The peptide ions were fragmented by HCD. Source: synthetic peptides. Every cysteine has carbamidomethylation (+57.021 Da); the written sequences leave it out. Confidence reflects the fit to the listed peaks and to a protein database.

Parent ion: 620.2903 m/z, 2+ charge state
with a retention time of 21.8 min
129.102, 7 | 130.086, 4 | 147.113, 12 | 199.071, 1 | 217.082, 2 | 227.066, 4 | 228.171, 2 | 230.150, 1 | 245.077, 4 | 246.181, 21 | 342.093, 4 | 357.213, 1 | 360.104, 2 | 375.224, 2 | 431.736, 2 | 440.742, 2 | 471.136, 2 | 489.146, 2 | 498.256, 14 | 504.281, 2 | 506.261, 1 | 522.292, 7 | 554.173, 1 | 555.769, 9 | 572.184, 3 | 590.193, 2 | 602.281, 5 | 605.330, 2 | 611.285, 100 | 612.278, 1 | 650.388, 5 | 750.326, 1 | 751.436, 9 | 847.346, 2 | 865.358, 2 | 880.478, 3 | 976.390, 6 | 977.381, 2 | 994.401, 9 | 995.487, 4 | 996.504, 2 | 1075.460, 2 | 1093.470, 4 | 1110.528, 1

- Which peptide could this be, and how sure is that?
  EDDETKFEVK (confident, 99%)

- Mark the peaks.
  129.102	y1-H2O
130.086	y1-NH3
147.113	y1
217.082	a2
227.066	b2-H2O
228.171	y2-H2O
230.150	internal TK
245.077	b2
246.181	y2
342.093	b3-H2O
357.213	y3-H2O
360.104	b3
375.224	y3
431.736	y7-H2O^2
440.742	y7^2
471.136	b4-H2O
489.146	b4
498.256	y8^2
504.281	y4-H2O
506.261	internal ETKF
522.292	y4
555.769	y9^2
572.184	b5-H2O
590.193	b5
611.285	precursor-H2O^2
650.388	y5
751.436	y6
847.346	b7-H2O
865.358	b7
880.478	y7
976.390	b8-H2O
977.381	b8-NH3
994.401	b8
1075.460	b9-H2O
1093.470	b9
1110.528	y9

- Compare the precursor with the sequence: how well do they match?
  The error is -0.5 ppm relative to the theoretical m/z of 620.2906.

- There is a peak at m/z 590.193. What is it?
  That peak, m/z 590.193, is b5: the first 5 residues (EDDET), charge 1+.

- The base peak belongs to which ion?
  m/z 611.285 is precursor-H2O^2: the whole peptide after loss of water.

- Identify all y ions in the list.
  y1, y2, y3, y4, y5, y6, y7, y8 and y9.